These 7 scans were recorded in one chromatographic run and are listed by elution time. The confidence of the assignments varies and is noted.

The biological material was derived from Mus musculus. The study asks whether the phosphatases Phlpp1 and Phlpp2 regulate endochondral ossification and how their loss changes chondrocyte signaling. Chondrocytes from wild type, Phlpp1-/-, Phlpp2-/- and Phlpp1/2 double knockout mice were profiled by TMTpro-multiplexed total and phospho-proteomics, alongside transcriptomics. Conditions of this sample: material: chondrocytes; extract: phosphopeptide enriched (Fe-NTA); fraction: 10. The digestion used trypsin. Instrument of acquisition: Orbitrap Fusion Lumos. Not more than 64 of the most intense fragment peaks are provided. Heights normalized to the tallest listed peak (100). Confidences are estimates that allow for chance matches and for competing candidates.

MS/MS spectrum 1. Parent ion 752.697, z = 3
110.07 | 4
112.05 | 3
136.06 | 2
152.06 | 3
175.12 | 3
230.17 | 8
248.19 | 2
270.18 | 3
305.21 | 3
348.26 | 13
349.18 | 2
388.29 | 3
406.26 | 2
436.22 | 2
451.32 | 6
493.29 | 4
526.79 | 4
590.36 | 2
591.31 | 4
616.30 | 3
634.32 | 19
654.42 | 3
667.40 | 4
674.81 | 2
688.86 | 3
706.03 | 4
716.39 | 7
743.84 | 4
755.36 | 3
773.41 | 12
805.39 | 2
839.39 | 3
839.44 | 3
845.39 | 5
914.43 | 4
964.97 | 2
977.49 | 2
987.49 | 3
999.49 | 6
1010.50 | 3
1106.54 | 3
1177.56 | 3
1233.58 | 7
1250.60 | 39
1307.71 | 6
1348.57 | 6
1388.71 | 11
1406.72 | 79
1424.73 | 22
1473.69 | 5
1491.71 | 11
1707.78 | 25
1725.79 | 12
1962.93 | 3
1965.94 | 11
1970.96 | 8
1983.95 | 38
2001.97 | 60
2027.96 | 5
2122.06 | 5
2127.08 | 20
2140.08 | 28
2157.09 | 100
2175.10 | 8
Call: [TMTpro]-REGS[Phospho]SSSEGRGDTDK[TMTpro] (confidence 30%); or [TMTpro]-REGSSSS[Phospho]EGRGDTDK[TMTpro] (confidence 25%); or [TMTpro]-REGSS[Phospho]SSEGRGDTDK[TMTpro] (confidence 15%); or [TMTpro]-REGSSS[Phospho]SEGRGDTDK[TMTpro] (confidence 15%)
The doubt is over which residue is modified.
Annotated peaks (first sequence):
110.07 | 4 none
112.05 | 3 none
136.06 | 2 none
152.06 | 3 none
175.12 | 3 none
230.17 | 8 none
248.19 | 2 none
270.18 | 3 none
305.21 | 3 intact tag
348.26 | 13 none
349.18 | 2 none
388.29 | 3 none
406.26 | 2 none
436.22 | 2 none
451.32 | 6 y1
493.29 | 4 none
526.79 | 4 y7 2+
590.36 | 2 b2
591.31 | 4 y8 2+
616.30 | 3 none
634.32 | 19 none
654.42 | 3 none
667.40 | 4 y3
674.81 | 2 none
688.86 | 3 none
706.03 | 4 none
716.39 | 7 none
743.84 | 4 none
755.36 | 3 none
773.41 | 12 none
805.39 | 2 none
839.39 | 3 none
839.44 | 3 y5
845.39 | 5 none
914.43 | 4 none
964.97 | 2 none
977.49 | 2 b7-H3PO4
987.49 | 3 none
999.49 | 6 none
1010.50 | 3 none
1106.54 | 3 b8-H3PO4
1177.56 | 3 none
1233.58 | 7 none
1250.60 | 39 none
1307.71 | 6 none
1348.57 | 6 none
1388.71 | 11 none
1406.72 | 79 none
1424.73 | 22 none
1473.69 | 5 none
1491.71 | 11 b12-H3PO4
1707.78 | 25 b14-H3PO4
1725.79 | 12 none
1962.93 | 3 none
1965.94 | 11 none
1970.96 | 8 none
1983.95 | 38 none
2001.97 | 60 none
2027.96 | 5 none
2122.06 | 5 none
2127.08 | 20 none
2140.08 | 28 none
2157.09 | 100 none
2175.10 | 8 none

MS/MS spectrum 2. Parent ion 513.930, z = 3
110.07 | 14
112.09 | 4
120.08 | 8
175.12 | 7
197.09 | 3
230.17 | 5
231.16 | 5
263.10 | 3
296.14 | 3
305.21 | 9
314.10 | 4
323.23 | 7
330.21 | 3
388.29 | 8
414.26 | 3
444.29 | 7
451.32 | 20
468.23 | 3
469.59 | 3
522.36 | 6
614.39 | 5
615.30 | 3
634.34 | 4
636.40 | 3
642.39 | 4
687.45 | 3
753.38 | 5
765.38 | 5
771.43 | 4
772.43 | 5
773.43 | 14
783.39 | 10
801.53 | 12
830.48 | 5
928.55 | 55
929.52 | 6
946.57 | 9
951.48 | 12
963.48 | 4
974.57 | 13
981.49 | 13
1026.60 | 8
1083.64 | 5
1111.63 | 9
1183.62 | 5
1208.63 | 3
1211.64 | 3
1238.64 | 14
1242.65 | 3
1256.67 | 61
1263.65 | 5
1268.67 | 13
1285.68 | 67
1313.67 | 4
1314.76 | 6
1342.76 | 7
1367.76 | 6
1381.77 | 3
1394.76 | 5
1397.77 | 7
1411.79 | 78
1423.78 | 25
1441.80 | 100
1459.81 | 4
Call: [TMTpro]-RPTPAFHSS[Phospho]R (confidence 55%); or [TMTpro]-RPTPAFHS[Phospho]SR (confidence 35%)
The doubt is over which residue is modified.
Annotated peaks (first sequence):
110.07 | 14 imm(H)
112.09 | 4 imm(R-NH3)
120.08 | 8 imm(F)
175.12 | 7 y1
197.09 | 3 none
230.17 | 5 none
231.16 | 5 b1 2+
263.10 | 3 none
296.14 | 3 none
305.21 | 9 intact tag
314.10 | 4 none
323.23 | 7 none
330.21 | 3 b3 2+
388.29 | 8 none
414.26 | 3 b5 2+
444.29 | 7 none
451.32 | 20 none
468.23 | 3 y4-H3PO4
469.59 | 3 none
522.36 | 6 none
614.39 | 5 none
615.30 | 3 y5-H3PO4
634.34 | 4 b9-H3PO4 2+
636.40 | 3 none
642.39 | 4 b3-NH3
687.45 | 3 none
753.38 | 5 none
765.38 | 5 none
771.43 | 4 none
772.43 | 5 none
773.43 | 14 none
783.39 | 10 y7-H3PO4
801.53 | 12 none
830.48 | 5 none
928.55 | 55 none
929.52 | 6 none
946.57 | 9 a6
951.48 | 12 none
963.48 | 4 none
974.57 | 13 b6
981.49 | 13 y9-H3PO4
1026.60 | 8 none
1083.64 | 5 a7
1111.63 | 9 b7
1183.62 | 5 none
1208.63 | 3 none
1211.64 | 3 none
1238.64 | 14 none
1242.65 | 3 none
1256.67 | 61 none
1263.65 | 5 none
1268.67 | 13 none
1285.68 | 67 none
1313.67 | 4 none
1314.76 | 6 none
1342.76 | 7 none
1367.76 | 6 none
1381.77 | 3 none
1394.76 | 5 none
1397.77 | 7 none
1411.79 | 78 none
1423.78 | 25 none
1441.80 | 100 none
1459.81 | 4 none

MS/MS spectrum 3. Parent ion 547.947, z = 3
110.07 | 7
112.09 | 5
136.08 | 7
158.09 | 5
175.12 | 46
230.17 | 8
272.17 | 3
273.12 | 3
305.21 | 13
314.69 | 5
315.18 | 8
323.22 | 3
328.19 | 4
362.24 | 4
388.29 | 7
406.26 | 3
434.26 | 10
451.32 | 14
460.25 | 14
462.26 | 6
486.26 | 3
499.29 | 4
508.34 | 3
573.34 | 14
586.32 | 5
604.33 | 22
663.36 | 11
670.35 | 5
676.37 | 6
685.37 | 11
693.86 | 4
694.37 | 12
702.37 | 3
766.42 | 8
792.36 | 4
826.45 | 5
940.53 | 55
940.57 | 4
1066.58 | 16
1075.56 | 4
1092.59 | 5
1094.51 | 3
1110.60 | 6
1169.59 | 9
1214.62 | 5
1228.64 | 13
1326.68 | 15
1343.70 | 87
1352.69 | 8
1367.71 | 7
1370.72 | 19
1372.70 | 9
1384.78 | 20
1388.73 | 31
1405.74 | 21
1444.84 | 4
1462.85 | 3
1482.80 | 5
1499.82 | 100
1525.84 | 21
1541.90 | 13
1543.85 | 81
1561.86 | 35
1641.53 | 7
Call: [TMTpro]-ETS[Phospho]PNRIGLDR (confidence 85%); or [TMTpro]-ET[Phospho]SPNRIGLDR (confidence 10%)
The doubt is over which residue is modified.
Annotated peaks (first sequence):
110.07 | 7 none
112.09 | 5 imm(R-NH3)
136.08 | 7 none
158.09 | 5 y1-NH3
175.12 | 46 y1
230.17 | 8 none
272.17 | 3 none
273.12 | 3 y2-NH3
305.21 | 13 intact tag
314.69 | 5 none
315.18 | 8 none
323.22 | 3 none
328.19 | 4 none
362.24 | 4 none
388.29 | 7 none
406.26 | 3 a1
434.26 | 10 b1
451.32 | 14 none
460.25 | 14 y4
462.26 | 6 y8-NH3 2+
486.26 | 3 b6-H3PO4 2+
499.29 | 4 none
508.34 | 3 none
573.34 | 14 y5
586.32 | 5 none
604.33 | 22 b3-H3PO4
663.36 | 11 none
670.35 | 5 none
676.37 | 6 none
685.37 | 11 b10-H3PO4 2+
693.86 | 4 none
694.37 | 12 none
702.37 | 3 none
766.42 | 8 none
792.36 | 4 none
826.45 | 5 y7-NH3
940.53 | 55 y8
940.57 | 4 none
1066.58 | 16 none
1075.56 | 4 none
1092.59 | 5 none
1094.51 | 3 none
1110.60 | 6 y10-H3PO4
1169.59 | 9 none
1214.62 | 5 none
1228.64 | 13 none
1326.68 | 15 none
1343.70 | 87 none
1352.69 | 8 b9
1367.71 | 7 none
1370.72 | 19 none
1372.70 | 9 none
1384.78 | 20 none
1388.73 | 31 none
1405.74 | 21 none
1444.84 | 4 none
1462.85 | 3 none
1482.80 | 5 none
1499.82 | 100 none
1525.84 | 21 none
1541.90 | 13 none
1543.85 | 81 none
1561.86 | 35 none
1641.53 | 7 none

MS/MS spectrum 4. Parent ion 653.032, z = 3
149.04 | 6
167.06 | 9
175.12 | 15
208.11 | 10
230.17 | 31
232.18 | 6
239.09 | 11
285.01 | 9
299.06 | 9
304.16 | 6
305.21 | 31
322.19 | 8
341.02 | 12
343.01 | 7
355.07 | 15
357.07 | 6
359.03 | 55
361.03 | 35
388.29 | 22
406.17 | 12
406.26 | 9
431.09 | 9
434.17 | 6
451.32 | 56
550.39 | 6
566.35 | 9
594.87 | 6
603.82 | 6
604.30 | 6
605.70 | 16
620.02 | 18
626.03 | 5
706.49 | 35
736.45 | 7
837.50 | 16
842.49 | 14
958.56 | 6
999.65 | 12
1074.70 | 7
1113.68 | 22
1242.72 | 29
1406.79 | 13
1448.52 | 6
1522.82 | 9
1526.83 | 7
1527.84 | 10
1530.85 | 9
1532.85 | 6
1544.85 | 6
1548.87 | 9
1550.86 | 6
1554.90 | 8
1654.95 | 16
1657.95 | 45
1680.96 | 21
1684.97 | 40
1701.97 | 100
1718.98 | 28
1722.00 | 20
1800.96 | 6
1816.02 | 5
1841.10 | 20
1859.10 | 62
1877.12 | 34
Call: [TMTpro]-TS[Phospho]K[TMTpro]DTGEVK[TMTpro] (confidence 85%)
Annotated peaks:
149.04 | 6 none
167.06 | 9 none
175.12 | 15 none
208.11 | 10 none
230.17 | 31 none
232.18 | 6 none
239.09 | 11 none
285.01 | 9 none
299.06 | 9 none
304.16 | 6 none
305.21 | 31 intact tag
322.19 | 8 none
341.02 | 12 none
343.01 | 7 none
355.07 | 15 none
357.07 | 6 none
359.03 | 55 none
361.03 | 35 none
388.29 | 22 none
406.17 | 12 none
406.26 | 9 b1
431.09 | 9 none
434.17 | 6 none
451.32 | 56 y1
550.39 | 6 y2
566.35 | 9 none
594.87 | 6 none
603.82 | 6 none
604.30 | 6 none
605.70 | 16 none
620.02 | 18 none
626.03 | 5 none
706.49 | 35 none
736.45 | 7 y4
837.50 | 16 y5
842.49 | 14 none
958.56 | 6 none
999.65 | 12 none
1074.70 | 7 none
1113.68 | 22 none
1242.72 | 29 none
1406.79 | 13 none
1448.52 | 6 none
1522.82 | 9 none
1526.83 | 7 none
1527.84 | 10 none
1530.85 | 9 none
1532.85 | 6 none
1544.85 | 6 none
1548.87 | 9 none
1550.86 | 6 none
1554.90 | 8 none
1654.95 | 16 none
1657.95 | 45 none
1680.96 | 21 none
1684.97 | 40 none
1701.97 | 100 none
1718.98 | 28 none
1722.00 | 20 none
1800.96 | 6 none
1816.02 | 5 none
1841.10 | 20 none
1859.10 | 62 none
1877.12 | 34 none

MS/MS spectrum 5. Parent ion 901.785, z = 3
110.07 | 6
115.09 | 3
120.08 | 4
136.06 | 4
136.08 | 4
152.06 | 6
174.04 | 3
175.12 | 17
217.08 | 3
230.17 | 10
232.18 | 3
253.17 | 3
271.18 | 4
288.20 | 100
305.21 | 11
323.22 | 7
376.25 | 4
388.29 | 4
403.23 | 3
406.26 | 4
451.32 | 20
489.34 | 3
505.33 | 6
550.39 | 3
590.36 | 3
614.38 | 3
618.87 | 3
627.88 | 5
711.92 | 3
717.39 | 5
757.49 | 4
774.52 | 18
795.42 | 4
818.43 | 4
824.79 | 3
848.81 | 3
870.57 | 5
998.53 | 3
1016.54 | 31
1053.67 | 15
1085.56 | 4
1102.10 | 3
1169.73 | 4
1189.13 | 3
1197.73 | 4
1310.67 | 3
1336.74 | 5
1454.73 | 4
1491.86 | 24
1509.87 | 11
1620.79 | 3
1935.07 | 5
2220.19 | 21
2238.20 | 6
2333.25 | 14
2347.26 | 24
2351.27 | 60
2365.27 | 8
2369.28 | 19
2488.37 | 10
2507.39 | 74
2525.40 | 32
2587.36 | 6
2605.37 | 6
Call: [TMTpro]-TVIRLPS[Phospho]GSGPAS[Phospho]PTTGSAVDIR (confidence 90%); or [TMTpro]-TVIRLPSGS[Phospho]GPAS[Phospho]PTTGSAVDIR (confidence 5%)
The doubt is over which residue is modified.
Annotated peaks (first sequence):
110.07 | 6 none
115.09 | 3 none
120.08 | 4 none
136.06 | 4 none
136.08 | 4 none
152.06 | 6 none
174.04 | 3 none
175.12 | 17 y1
217.08 | 3 none
230.17 | 10 none
232.18 | 3 none
253.17 | 3 none
271.18 | 4 y2-NH3
288.20 | 100 y2
305.21 | 11 intact tag
323.22 | 7 none
376.25 | 4 none
388.29 | 4 none
403.23 | 3 y3
406.26 | 4 b1
451.32 | 20 none
489.34 | 3 none
505.33 | 6 b2
550.39 | 3 none
590.36 | 3 none
614.38 | 3 none
618.87 | 3 none
627.88 | 5 b10-H3PO4 2+
711.92 | 3 b12-H3PO4 2+
717.39 | 5 y7
757.49 | 4 b4-NH3
774.52 | 18 b4
795.42 | 4 b13-H3PO4 2+
818.43 | 4 y8
824.79 | 3 none
848.81 | 3 none
870.57 | 5 b5-NH3
998.53 | 3 y10-H2O
1016.54 | 31 y10
1053.67 | 15 b7-H3PO4
1085.56 | 4 y11-H3PO4
1102.10 | 3 none
1169.73 | 4 none
1189.13 | 3 none
1197.73 | 4 b9-H3PO4
1310.67 | 3 y14-H3PO4
1336.74 | 5 none
1454.73 | 4 y16-H3PO4
1491.86 | 24 none
1509.87 | 11 none
1620.79 | 3 none
1935.07 | 5 none
2220.19 | 21 none
2238.20 | 6 none
2333.25 | 14 none
2347.26 | 24 none
2351.27 | 60 none
2365.27 | 8 none
2369.28 | 19 none
2488.37 | 10 none
2507.39 | 74 none
2525.40 | 32 none
2587.36 | 6 none
2605.37 | 6 none

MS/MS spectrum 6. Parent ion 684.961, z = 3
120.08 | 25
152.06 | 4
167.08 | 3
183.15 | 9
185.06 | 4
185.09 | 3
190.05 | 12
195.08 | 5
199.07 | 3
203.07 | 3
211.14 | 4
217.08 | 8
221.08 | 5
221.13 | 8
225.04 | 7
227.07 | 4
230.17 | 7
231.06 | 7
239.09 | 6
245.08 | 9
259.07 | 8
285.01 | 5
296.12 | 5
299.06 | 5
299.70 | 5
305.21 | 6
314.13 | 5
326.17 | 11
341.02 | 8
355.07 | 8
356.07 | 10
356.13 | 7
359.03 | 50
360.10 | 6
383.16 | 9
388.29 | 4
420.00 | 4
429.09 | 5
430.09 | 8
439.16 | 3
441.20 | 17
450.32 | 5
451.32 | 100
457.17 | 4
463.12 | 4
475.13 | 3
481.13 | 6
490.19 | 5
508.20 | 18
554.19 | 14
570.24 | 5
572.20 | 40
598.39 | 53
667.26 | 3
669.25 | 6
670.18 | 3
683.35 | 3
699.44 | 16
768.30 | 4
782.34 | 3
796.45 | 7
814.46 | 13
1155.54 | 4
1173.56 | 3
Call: [Acetyl]-M[Oxidation]S[Phospho]PTDPLDDEDTFK[TMTpro] (confidence 95%)
Annotated peaks:
120.08 | 25 imm(F)
152.06 | 4 none
167.08 | 3 none
183.15 | 9 int. PL-CO
185.06 | 4 none
185.09 | 3 none
190.05 | 12 b1
195.08 | 5 none
199.07 | 3 int. TD-H2O
203.07 | 3 int. DD-CO
211.14 | 4 int. PL
217.08 | 8 int. TD
221.08 | 5 none
221.13 | 8 none
225.04 | 7 none
227.07 | 4 int. DE-H2O
230.17 | 7 none
231.06 | 7 int. DD
239.09 | 6 none
245.08 | 9 int. DE
259.07 | 8 b2-H3PO4
285.01 | 5 none
296.12 | 5 int. PTD-H2O
299.06 | 5 none
299.70 | 5 y2 2+
305.21 | 6 intact tag
314.13 | 5 int. PTD
326.17 | 11 int. DPL
341.02 | 8 none
355.07 | 8 none
356.07 | 10 none
356.13 | 7 b3-H3PO4
359.03 | 50 none
360.10 | 6 int. DDE
383.16 | 9 none
388.29 | 4 none
420.00 | 4 none
429.09 | 5 none
430.09 | 8 none
439.16 | 3 none
441.20 | 17 int. DPLD
450.32 | 5 none
451.32 | 100 y1
457.17 | 4 b4-H3PO4
463.12 | 4 none
475.13 | 3 int. DDED
481.13 | 6 int. S[Phospho]PTD
490.19 | 5 none
508.20 | 18 none
554.19 | 14 none
570.24 | 5 int. PLDDE
572.20 | 40 b5-H3PO4
598.39 | 53 y2
667.26 | 3 none
669.25 | 6 b6-H3PO4
670.18 | 3 b5
683.35 | 3 y9-H2O 2+
699.44 | 16 y3
768.30 | 4 none
782.34 | 3 b7-H3PO4
796.45 | 7 y4-H2O
814.46 | 13 y4
1155.54 | 4 y7-H2O
1173.56 | 3 y7

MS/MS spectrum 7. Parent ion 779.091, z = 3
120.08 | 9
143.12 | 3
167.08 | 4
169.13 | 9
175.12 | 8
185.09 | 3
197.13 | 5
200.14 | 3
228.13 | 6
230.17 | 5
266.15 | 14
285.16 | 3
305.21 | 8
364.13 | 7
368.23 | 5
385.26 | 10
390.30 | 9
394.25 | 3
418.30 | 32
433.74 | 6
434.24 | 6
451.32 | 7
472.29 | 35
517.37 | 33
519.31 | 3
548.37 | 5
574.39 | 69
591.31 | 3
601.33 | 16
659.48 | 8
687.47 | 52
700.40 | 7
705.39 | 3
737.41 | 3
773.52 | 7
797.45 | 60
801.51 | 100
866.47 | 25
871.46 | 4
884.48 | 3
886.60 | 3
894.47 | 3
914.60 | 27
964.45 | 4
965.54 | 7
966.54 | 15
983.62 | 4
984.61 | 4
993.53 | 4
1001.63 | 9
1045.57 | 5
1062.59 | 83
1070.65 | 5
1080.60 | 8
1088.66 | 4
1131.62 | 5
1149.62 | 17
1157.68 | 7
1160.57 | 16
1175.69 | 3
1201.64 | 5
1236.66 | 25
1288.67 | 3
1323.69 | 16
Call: [TMTpro]-LVGLNLSSSPVS[Phospho]PVESPLR (confidence 99%)
Annotated peaks:
120.08 | 9 none
143.12 | 3 none
167.08 | 4 int. SP-H2O
169.13 | 9 int. PV-CO
175.12 | 8 y1
185.09 | 3 int. SP
197.13 | 5 int. PV
200.14 | 3 none
228.13 | 6 y4-NH3 2+
230.17 | 5 none
266.15 | 14 none
285.16 | 3 int. GLN
305.21 | 8 intact tag
364.13 | 7 int. PVS[Phospho]
368.23 | 5 y3-NH3
385.26 | 10 y3
390.30 | 9 a1
394.25 | 3 none
418.30 | 32 b1
433.74 | 6 y8-H3PO4 2+
434.24 | 6 y8-H3PO4 2+ iso1
451.32 | 7 none
472.29 | 35 y4
517.37 | 33 b2
519.31 | 3 none
548.37 | 5 none
574.39 | 69 b3
591.31 | 3 none
601.33 | 16 y5
659.48 | 8 a4
687.47 | 52 b4
700.40 | 7 y6
705.39 | 3 none
737.41 | 3 none
773.52 | 7 a5
797.45 | 60 y7
801.51 | 100 b5
866.47 | 25 y8-H3PO4
871.46 | 4 none
884.48 | 3 none
886.60 | 3 a6
894.47 | 3 none
914.60 | 27 b6
964.45 | 4 y8
965.54 | 7 y9-H3PO4
966.54 | 15 none
983.62 | 4 b7-H2O
984.61 | 4 b7-NH3
993.53 | 4 none
1001.63 | 9 b7
1045.57 | 5 none
1062.59 | 83 y10-H3PO4
1070.65 | 5 b8-H2O
1080.60 | 8 none
1088.66 | 4 b8
1131.62 | 5 none
1149.62 | 17 y11-H3PO4
1157.68 | 7 b9-H2O
1160.57 | 16 y10
1175.69 | 3 b9
1201.64 | 5 none
1236.66 | 25 y12-H3PO4
1288.67 | 3 none
1323.69 | 16 y13-H3PO4